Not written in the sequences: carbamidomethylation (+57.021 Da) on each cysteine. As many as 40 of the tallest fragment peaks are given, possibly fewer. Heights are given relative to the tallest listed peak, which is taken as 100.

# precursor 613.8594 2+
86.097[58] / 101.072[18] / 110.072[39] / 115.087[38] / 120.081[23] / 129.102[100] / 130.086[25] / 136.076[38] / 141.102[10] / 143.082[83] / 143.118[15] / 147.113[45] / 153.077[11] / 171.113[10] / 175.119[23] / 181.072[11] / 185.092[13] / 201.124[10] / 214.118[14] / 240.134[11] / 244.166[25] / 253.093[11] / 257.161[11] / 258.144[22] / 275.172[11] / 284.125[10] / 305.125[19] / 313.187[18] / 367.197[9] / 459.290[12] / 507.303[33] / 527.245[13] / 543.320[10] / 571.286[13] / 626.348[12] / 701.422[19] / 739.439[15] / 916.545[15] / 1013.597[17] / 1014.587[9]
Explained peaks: {"147.11": "y1", "275.17": "y2", "459.29": "y4", "701.42": "y6", "916.55": "y8", "1013.60": "y9", "507.30": "y9^2", "143.08": "b1", "214.12": "b2", "129.10": "y1-H2O", "130.09": "y1-NH3", "257.16": "y2-H2O", "258.14": "y2-NH3", "115.09": "a1", "185.09": "int(PS)", "313.19": "int(PSK)", "626.35": "int(PSKLEA)", "86.10": "imm L/I", "101.07": "imm Q"}
Shortlist:
1. [Carbamyl]-VAPSKLEALQK (99%)
Modifications: carbamylation on the N-terminus; Chemical formula: C54H95N15O17; Calculated monoisotopic mass: 1225.7030 Da; Share of listed intensity explained: 63%; Backbone bonds with an ion: 7 of 10; Source protein: Negative elongation factor B (NELFB, Q8WX92); Residues: 515-525; Species: Homo sapiens; Measured neutral mass: 1225.704 Da; Residues whose order the peaks leave open: S4-K5, L6-E7, A8-L9

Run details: The sample analysed here came from Homo sapiens. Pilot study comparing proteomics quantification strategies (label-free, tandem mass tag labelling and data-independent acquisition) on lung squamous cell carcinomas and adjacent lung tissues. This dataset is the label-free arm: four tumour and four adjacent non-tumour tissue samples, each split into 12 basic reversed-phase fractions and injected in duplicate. The protein sample was treated with trypsin for digestion. For these spectra the fragmentation method was HCD.